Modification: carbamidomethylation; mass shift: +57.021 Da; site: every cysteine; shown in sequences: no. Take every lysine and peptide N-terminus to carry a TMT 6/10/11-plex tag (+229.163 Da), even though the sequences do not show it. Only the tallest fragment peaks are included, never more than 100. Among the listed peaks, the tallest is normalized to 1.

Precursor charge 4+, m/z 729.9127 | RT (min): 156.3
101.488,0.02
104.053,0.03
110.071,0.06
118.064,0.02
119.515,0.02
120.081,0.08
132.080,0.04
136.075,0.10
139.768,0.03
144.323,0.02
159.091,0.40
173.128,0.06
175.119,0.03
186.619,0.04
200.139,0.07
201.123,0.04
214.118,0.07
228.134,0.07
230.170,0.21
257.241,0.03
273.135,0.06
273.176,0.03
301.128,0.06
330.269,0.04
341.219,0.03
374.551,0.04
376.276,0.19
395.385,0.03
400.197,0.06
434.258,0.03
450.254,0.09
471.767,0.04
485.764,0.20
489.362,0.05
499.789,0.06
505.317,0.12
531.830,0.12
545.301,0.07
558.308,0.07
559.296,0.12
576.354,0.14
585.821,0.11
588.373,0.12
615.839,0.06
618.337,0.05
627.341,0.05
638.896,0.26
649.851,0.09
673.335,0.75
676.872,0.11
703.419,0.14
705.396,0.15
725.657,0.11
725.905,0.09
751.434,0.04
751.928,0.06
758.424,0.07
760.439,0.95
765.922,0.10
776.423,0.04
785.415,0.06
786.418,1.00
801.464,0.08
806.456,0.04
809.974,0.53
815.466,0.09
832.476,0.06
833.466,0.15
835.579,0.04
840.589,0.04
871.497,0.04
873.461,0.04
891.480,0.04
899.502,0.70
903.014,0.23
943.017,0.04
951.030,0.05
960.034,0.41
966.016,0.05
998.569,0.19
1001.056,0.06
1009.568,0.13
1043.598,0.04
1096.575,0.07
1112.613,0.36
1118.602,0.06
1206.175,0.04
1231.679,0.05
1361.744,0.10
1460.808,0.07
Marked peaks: 159.09 -> immonium W | 214.12 -> int. VN | 230.17 -> cleaved tag | 273.14 -> int. NW-CO | 301.13 -> int. NW | 376.28 -> y_1+ | 400.20 -> int. VNW | 505.32 -> y_2+ | 531.83 -> y_5++ | 558.31 -> b_3+ | 576.35 -> y_3+ | 588.37 -> y_6++ | 638.90 -> y_7++ | 673.34 -> b_4+ | 703.42 -> y_8++ | 705.40 -> y_4+ | 725.66 -> precursor-NH3++++ | 725.91 -> precursor-NH3++++ iso1 | 751.43 -> y_9-H2O++ | 751.93 -> y_9-NH3++ | 758.42 -> a_5+ | 760.44 -> y_9++ | 786.42 -> b_5+ | 801.46 -> y_10-NH3++ | 809.97 -> y_10++ | 899.50 -> b_6+ | 903.01 -> y_11++ | 951.03 -> y_12-H2O++ | 960.03 -> y_12++ | 998.57 -> b_7+ | 1001.06 -> y_13-NH3++ | 1009.57 -> y_13++ | 1112.61 -> b_8+
Plausible peptides:
  VNDDIIVNWVNETLKEAEK (confidence 0.99)
Molecular formula: C122[13C]12H217N28[15N]3O40
Calculated monoisotopic mass: 2915.6213 Da
Backbone bonds with an ion: 16 of 18
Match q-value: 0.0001
Protein match: Lymphocyte cytosolic protein 1 (LCP1, A0ABI7ZKA3)
Position in protein: 640-658
Species: Felis catus
Measured neutral mass: 2915.622 Da
Order not shown by the fragments: V1-D3

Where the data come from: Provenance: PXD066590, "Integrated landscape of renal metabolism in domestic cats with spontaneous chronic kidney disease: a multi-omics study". Biological source: Felis catus. Sample details: material: kidney medulla. Protease: trypsin. Instrument = Orbitrap Fusion Lumos.